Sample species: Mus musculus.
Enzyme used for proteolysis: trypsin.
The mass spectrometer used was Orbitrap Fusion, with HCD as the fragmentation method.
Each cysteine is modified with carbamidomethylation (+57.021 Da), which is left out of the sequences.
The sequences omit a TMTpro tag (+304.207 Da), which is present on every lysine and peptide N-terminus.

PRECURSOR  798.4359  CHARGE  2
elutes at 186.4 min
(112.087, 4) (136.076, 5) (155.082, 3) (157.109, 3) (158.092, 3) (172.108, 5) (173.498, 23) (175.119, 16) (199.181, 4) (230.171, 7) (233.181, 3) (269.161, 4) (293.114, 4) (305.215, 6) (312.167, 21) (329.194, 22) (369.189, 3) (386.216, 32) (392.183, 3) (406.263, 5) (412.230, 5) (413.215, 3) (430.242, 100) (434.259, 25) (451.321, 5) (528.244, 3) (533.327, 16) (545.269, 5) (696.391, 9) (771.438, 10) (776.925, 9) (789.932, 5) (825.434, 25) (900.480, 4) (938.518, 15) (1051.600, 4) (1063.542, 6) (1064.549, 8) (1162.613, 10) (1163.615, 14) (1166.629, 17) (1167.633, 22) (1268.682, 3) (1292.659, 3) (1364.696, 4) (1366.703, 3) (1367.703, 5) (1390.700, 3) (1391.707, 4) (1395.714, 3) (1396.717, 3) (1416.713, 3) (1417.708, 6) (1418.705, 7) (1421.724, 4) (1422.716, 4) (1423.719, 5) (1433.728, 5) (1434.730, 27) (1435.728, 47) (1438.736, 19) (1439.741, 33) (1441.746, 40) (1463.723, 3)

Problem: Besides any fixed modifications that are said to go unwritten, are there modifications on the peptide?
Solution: No.

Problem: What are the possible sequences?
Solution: EVYELLDTPGR (high)

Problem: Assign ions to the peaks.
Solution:
y1: 175.119
y3: 329.194
y4: 430.242
y5: 545.269
y7: 771.438
y8: 900.480
y9: 1063.542
y10: 1162.613
b1: 434.259
b2: 533.327
b3: 696.391
b4: 825.434
b5: 938.518
b6: 1051.600
b7: 1166.629
y1-H2O: 157.109
y1-NH3: 158.092
y3-NH3: 312.167
y4-H2O: 412.230
y4-NH3: 413.215
y5-NH3: 528.244
a1: 406.263
int. PG: 155.082
int. YE: 293.114
int. VYE: 392.183
imm R-NH3: 112.087
imm Y: 136.076
tag ion: 305.215
y9 M+1: 1064.549
y10 M+1: 1163.615
b7 M+1: 1167.633